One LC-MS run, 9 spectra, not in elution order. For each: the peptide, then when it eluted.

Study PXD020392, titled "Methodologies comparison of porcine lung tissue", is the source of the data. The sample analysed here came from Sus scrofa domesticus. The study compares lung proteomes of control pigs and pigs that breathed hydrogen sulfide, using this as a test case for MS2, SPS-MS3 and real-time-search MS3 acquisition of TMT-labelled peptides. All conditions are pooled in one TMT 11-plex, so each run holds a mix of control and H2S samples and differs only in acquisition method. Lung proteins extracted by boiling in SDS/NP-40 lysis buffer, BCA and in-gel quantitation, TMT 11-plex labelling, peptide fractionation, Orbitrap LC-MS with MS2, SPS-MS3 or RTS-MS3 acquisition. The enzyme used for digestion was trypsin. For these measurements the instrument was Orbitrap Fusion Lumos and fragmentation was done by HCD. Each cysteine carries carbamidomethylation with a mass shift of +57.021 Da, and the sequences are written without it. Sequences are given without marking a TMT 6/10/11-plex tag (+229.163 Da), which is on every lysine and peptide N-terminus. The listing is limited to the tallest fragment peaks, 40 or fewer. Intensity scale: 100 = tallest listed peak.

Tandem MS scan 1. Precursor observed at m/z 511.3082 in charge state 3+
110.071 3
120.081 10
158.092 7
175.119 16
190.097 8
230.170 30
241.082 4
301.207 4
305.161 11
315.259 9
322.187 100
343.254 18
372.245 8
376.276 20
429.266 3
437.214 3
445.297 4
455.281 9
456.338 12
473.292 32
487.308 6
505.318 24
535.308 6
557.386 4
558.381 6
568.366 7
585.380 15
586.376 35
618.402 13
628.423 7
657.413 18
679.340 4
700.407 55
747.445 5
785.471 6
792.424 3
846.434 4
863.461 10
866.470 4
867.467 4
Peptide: AATLAQELEK - near certain, 99%
Identified fragments:
y1: 376.28
y2: 505.32
y3: 618.40
y4: 747.45
b1: 301.21
b2: 372.25
b3: 473.29
b4: 586.38
b5: 657.41
b6: 785.47
y2-H2O: 487.31
b3-H2O: 455.28
b4-H2O: 568.37
a3: 445.30
a4: 558.38
whole tag: 230.17
Elution time: 116.2 minutes

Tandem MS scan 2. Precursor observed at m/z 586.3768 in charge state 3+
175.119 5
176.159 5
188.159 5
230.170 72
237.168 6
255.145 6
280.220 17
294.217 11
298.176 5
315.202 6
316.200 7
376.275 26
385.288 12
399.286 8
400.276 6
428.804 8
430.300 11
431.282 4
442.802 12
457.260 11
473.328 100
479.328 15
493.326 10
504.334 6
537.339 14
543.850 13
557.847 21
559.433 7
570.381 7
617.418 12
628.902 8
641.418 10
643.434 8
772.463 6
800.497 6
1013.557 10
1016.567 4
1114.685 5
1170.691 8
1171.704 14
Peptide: KPLSTEGIPK - near certain, 99%
Identified fragments:
y1: 376.28
y2: 473.33
y2(2+): 237.17
y4: 643.43
y9: 1170.69
b1(2+): 294.22
b3(2+): 399.29
b4(2+): 442.80
b5(2+): 493.33
b6: 1114.69
b6(2+): 557.85
b7: 1171.70
a1: 559.43
int. PLS: 298.18
whole tag: 230.17
Elution time: 87.6 minutes

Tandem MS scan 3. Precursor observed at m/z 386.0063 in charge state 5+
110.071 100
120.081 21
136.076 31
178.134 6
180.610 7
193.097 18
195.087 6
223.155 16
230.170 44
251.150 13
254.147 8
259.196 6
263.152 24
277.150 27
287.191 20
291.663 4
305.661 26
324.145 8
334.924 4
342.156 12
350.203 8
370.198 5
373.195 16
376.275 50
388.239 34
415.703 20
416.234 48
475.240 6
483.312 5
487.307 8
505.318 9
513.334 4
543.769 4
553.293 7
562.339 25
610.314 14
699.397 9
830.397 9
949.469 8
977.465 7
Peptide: GEHGYGFHLHGEK - near certain, 99%
Identified fragments:
y1: 376.28
y2: 505.32
y3: 562.34
y4: 699.40
y4(2+): 350.20
b1: 287.19
b2: 416.23
b3: 553.29
b3(2+): 277.15
b4: 610.31
b4(2+): 305.66
b6: 830.40
b6(2+): 415.70
b7: 977.47
y2-H2O: 487.31
a1: 259.20
a2: 388.24
a7: 949.47
int. HG: 195.09
int. HL-CO: 223.16
int. HL: 251.15
int. GFH: 342.16
immonium H: 110.07
immonium F: 120.08
immonium Y: 136.08
whole tag: 230.17
Elution time: 59.8 minutes

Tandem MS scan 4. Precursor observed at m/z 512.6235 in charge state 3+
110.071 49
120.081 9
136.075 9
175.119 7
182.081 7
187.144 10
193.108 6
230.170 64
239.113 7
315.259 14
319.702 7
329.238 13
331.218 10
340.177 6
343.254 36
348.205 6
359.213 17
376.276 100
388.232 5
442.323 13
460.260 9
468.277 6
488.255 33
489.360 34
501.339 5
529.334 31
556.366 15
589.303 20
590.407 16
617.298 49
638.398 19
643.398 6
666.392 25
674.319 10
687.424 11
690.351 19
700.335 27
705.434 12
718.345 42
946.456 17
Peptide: EEETLDTIK - near certain, 99%
Identified fragments:
y1: 376.28
y2: 489.36
y3: 590.41
y4: 705.43
b1: 359.21
b2: 488.26
b3: 617.30
b4: 718.35
b6: 946.46
y4-H2O: 687.42
b4-H2O: 700.34
a1: 331.22
a2: 460.26
a3: 589.30
a4: 690.35
whole tag: 230.17
Elution time: 96.6 minutes

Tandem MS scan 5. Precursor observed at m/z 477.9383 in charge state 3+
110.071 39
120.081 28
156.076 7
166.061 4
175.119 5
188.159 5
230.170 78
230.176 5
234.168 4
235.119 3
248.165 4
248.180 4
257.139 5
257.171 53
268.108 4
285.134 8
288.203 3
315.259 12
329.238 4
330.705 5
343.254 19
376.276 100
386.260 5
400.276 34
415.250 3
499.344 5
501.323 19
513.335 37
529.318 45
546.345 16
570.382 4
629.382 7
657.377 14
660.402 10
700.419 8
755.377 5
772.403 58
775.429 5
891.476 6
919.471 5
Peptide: VAM(+15.99)LDGSHK - very likely, 95%
Identified fragments:
y1: 376.28
y2: 513.34
y2(2+): 257.17
y4: 657.38
y5: 772.40
b1: 329.24
b2: 400.28
b4: 660.40
b5: 775.43
b7: 919.47
y5-NH3: 755.38
a7: 891.48
immonium H: 110.07
whole tag: 230.17
Elution time: 80.7 minutes

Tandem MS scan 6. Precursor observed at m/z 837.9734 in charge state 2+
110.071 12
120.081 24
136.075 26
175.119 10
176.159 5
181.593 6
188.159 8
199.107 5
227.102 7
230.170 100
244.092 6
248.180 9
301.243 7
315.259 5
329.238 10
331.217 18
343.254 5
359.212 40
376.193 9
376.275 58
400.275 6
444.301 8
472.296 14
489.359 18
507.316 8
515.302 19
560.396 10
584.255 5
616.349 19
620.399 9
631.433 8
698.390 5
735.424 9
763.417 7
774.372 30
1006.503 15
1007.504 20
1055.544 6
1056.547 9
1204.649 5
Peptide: ELPELEDLMK - near certain, 99%
Identified fragments:
y1: 376.28
y2: 507.32
y3: 620.40
y4: 735.42
b1: 359.21
b2: 472.30
b4: 698.39
b7: 1055.54
a1: 331.22
a2: 444.30
int. PELED: 584.26
whole tag: 230.17
Likely also present: VADTFQDYFGECSEAAIK (3+), giving b2 400.28, y2 489.36, b3 515.30, y3 560.40, b4 616.35, y4 631.43, b5 763.42, b7 1006.50
Elution time: 151.4 minutes

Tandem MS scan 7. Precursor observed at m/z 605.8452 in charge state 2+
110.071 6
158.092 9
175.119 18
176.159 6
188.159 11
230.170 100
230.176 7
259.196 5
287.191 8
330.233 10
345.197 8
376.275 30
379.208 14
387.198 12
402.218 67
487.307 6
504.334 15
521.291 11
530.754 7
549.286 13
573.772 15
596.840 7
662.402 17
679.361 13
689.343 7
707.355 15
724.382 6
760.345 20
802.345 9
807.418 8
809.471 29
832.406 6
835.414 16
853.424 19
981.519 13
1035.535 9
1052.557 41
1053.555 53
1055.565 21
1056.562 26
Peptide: GDFGTQK - near certain, 99%
Identified fragments:
y1: 376.28
y2: 504.33
y4: 662.40
y5: 809.47
b1: 287.19
b2: 402.22
b3: 549.29
b5: 707.36
b6: 835.41
y2-NH3: 487.31
b5-H2O: 689.34
a1: 259.20
a3: 521.29
a5: 679.36
a6: 807.42
p-H2O(2+): 596.84
whole tag: 230.17
Elution time: 65.2 minutes

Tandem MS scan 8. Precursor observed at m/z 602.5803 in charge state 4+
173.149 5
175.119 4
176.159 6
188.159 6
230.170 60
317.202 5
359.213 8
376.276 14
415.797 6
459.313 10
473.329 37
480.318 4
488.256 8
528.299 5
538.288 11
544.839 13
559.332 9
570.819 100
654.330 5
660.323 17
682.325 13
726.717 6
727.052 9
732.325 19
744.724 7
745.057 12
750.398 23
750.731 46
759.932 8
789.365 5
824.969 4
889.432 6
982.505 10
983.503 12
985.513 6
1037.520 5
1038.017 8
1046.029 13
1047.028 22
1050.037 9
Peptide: EEEDKDDEEKPK - near certain, 99%
Identified fragments:
y1: 376.28
y2: 473.33
y3(2+): 415.80
y4(2+): 480.32
y5(2+): 544.84
y8(3+): 559.33
b1: 359.21
b2: 488.26
b4: 732.33
b7(2+): 660.32
b9(2+): 789.37
whole tag: 230.17
Elution time: 59.4 minutes

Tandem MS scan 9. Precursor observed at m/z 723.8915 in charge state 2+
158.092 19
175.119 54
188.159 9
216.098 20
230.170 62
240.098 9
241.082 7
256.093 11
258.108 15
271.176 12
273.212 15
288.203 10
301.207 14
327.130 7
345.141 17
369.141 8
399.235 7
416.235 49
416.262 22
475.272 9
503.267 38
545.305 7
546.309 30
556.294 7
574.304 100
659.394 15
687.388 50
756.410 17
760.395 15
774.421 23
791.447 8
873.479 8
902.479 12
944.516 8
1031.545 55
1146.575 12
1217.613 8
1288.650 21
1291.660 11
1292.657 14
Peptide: ADSAISQEQLR - near certain, 99%
Identified fragments:
y1: 175.12
y2: 288.20
y3: 416.26
y4: 545.31
y6: 760.40
y7: 873.48
y8: 944.52
y9: 1031.55
y10: 1146.58
b1: 301.21
b2: 416.24
b3: 503.27
b4: 574.30
b5: 687.39
b6: 774.42
b7: 902.48
y1-NH3: 158.09
y2-NH3: 271.18
y3-NH3: 399.24
b4-H2O: 556.29
b6-H2O: 756.41
a1: 273.21
a3: 475.27
a4: 546.31
a5: 659.39
int. SQ: 216.10
int. QE-H2O: 240.10
int. QE: 258.11
int. SQE-H2O: 327.13
int. SQE: 345.14
whole tag: 230.17
Elution time: 70.8 minutes